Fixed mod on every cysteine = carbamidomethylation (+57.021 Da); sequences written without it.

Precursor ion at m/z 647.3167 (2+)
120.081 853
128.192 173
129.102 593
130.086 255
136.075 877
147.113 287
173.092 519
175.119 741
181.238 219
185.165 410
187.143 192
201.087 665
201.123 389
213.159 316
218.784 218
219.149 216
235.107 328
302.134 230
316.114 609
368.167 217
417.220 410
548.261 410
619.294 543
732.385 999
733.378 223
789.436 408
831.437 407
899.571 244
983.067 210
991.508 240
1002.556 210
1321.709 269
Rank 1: AEDFVLAMGQGR
Conf.: confident, 99%
Mods: none; Elemental formula: C55H88N16O18S; Calculated monoisotopic mass: 1292.6183 Da; Error: +0.4 ppm; Share of listed intensity explained: 50%; Precursor neutral mass: 1292.619 Da; Residues whose order the peaks leave open: A1-E2, F4-V5, G9-G11
Interpreted peaks: 120.081 imm F, 173.092 a2, 175.119 y1, 185.165 internal VL-CO, 201.087 b2, 213.159 internal VL, 316.114 b3, 417.220 y4, 548.261 y5, 619.294 y6, 732.385 y7

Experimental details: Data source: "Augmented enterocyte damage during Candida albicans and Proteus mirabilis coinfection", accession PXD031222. The study's record names Candida albicans and Proteus mirabilis HI4320. Experimental condition: strain: HI4320; medium: KBM cell culture medium; treatment: none (unconditioned medium); time: 5 h. The digesting enzyme was trypsin. Acquisition was done on Q Exactive HF.